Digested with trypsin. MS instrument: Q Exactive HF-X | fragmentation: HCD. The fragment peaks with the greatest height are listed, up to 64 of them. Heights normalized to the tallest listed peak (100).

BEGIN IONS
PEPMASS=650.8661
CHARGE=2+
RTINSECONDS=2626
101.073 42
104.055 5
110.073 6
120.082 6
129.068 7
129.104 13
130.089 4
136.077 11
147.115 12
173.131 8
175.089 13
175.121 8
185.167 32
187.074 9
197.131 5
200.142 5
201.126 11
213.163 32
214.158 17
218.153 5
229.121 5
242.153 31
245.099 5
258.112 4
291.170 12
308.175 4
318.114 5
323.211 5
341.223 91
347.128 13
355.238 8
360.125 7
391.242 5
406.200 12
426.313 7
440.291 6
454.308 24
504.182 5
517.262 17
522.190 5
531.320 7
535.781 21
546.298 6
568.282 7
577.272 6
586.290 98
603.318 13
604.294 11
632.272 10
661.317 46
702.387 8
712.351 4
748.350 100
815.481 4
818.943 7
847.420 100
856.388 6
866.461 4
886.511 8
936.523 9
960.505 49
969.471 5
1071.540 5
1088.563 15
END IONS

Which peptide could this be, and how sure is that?
VLQIVSGSPNMR
ID confidence: high, 99%

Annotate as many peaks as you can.
101.073 is imm(Q) | 104.055 is imm(M) | 175.121 is y1 | 185.167 is a2 | 213.163 is b2 | 214.158 is int. LQ-CO | 242.153 is int. LQ | 323.211 is b3-H2O | 341.223 is b3 | 355.238 is int. LQI | 426.313 is a4 | 454.308 is b4 | 517.262 is y4 | 535.781 is y10-H2O^2 | 604.294 is y5 | 661.317 is y6 | 748.350 is y7 | 847.420 is y8 | 960.505 is y9 | 1071.540 is y10-NH3 | 1088.563 is y10
Looks chimeric with: GEMVALVGPTGSGK (2+), giving 147.115 is y1 | 187.074 is b2 | 291.170 is y3 | 318.114 is b3 | 546.298 is y6 | 603.318 is y7 | 702.387 is y8 | 886.511 is y10